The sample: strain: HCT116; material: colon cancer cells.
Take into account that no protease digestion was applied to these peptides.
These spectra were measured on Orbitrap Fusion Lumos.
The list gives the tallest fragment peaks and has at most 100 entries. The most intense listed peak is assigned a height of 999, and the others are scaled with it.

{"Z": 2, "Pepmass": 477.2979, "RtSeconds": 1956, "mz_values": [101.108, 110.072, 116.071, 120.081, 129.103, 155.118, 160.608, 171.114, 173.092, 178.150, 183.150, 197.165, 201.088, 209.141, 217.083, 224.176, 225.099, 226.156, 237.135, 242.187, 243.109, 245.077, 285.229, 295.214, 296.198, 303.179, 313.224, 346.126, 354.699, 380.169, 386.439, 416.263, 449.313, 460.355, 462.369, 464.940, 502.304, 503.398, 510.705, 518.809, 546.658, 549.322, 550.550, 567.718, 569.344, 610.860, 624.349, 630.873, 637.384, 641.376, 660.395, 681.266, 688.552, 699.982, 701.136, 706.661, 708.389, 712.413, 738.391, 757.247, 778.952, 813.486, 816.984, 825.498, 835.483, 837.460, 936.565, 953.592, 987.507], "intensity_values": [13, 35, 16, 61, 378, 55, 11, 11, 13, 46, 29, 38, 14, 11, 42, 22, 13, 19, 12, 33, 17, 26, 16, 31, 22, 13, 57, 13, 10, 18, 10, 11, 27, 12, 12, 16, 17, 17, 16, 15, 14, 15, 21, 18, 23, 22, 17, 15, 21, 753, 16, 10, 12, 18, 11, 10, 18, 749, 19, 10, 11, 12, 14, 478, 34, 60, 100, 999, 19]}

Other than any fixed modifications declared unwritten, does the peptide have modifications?
No modification to report.

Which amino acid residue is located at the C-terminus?
That is proline (P).

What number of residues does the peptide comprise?
9 residues.

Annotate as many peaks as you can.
[(101.108, "a1+"), (116.071, "y1+"), (173.092, "y2+"), (224.176, "b2-H2O+"), (242.187, "b2+"), (285.229, "a3+"), (295.214, "b3-H2O+"), (296.198, "b3-NH3+"), (313.224, "b3+"), (624.349, "y6-NH3+"), (641.376, "y6+"), (712.413, "y7+"), (825.498, "y8+"), (953.592, "precursor+")]

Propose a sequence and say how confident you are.
KLAALRQGP
ID confidence: 98%

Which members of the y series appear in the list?
y1, y2, y6, y7 and y8.

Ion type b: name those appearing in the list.
b2 and b3.